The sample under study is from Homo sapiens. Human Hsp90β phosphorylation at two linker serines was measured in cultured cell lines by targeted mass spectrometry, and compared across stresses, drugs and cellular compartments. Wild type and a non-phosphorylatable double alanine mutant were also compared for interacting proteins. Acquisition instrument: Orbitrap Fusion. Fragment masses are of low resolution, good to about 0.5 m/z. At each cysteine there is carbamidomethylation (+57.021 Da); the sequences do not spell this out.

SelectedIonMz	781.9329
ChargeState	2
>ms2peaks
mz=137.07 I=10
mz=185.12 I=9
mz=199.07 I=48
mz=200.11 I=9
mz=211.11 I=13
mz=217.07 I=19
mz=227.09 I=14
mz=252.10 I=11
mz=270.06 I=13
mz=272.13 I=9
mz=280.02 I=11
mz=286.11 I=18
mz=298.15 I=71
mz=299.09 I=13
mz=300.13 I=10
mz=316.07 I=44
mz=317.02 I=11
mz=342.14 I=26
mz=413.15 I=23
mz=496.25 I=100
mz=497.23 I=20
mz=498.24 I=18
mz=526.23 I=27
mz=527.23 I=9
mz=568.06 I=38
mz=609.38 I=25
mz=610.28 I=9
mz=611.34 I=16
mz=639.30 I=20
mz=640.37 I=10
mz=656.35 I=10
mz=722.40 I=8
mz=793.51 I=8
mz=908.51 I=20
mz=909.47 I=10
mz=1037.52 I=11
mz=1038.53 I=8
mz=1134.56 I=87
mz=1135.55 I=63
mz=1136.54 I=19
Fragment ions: y4+ = 496.25; y10+ = 1134.56; b3-H2O+ = 298.15; y10+ isotope = 1135.55; b2-H2O+ = 199.07; b3+ = 316.07; y10++ = 568.06; b5+ = 526.23; y5+ = 609.38; y4+ isotope = 497.23; y8+ = 908.51; b2+ = 217.07; y2+ = 286.11; y9+ = 1037.52; y8+ isotope = 909.47; y1-H2O+ = 137.07; b5+ isotope = 527.23; y5+ isotope = 610.28; y9+ isotope = 1038.53; y7+ = 793.51; y6+ = 722.40
Peptide call: ESVLPEDAILPLMK[Label:13C(6)15N(2)]
Certainty: firm
Modified residues: a heavy SILAC label on K14 | Explained intensity: 71% | Protein: Protein unc-13 homolog D (UNC13D, Q70J99) | Measured neutral mass: 1561.851 Da | Stretches of unproven order: E1-S2, P11-L12, M13-K14